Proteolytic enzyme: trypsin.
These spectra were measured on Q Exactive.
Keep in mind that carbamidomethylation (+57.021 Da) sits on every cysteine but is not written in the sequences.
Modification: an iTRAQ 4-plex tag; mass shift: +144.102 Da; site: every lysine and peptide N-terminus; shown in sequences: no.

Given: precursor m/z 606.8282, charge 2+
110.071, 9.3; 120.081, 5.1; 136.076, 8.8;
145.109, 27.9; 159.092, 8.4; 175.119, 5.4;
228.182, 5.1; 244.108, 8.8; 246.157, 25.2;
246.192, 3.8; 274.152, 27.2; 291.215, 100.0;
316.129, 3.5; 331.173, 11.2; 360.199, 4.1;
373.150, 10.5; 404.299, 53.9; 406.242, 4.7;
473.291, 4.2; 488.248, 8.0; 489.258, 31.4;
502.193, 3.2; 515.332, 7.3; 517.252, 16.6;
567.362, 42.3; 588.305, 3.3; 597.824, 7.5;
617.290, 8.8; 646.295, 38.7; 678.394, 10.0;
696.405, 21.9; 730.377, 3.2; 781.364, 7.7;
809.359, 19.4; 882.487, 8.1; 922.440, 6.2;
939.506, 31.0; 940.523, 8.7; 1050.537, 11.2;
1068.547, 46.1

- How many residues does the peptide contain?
  Length: 7 residues.

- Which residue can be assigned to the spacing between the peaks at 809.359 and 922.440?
  It works out to 113.081, which fits leucine or isoleucine (L/I) (residue mass 113.084).

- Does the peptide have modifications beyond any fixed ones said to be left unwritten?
  No, none.

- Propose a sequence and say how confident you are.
  EGWEYLK
Confidence: very strong
Next best: nothing close

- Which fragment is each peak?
  y1 291.22, y2 404.30, y3 567.36, y4 696.41, y5 882.49, y6 939.51, b1 274.15, b2 331.17, b3 517.25, b4 646.30, b5 809.36, b6 922.44, y4-H2O 678.39, a1 246.16, a3 489.26, a5 781.36, prec-H2O++ 597.82, int(GW) 244.11, int(WE) 316.13, int(GWE) 373.15, imm Y 136.08, imm W 159.09, cleaved tag 145.11

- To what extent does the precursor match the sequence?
  The deviation from the calculated m/z of 606.8288 is -1.0 ppm.

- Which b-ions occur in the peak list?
  b1, b2, b3, b4, b5 and b6.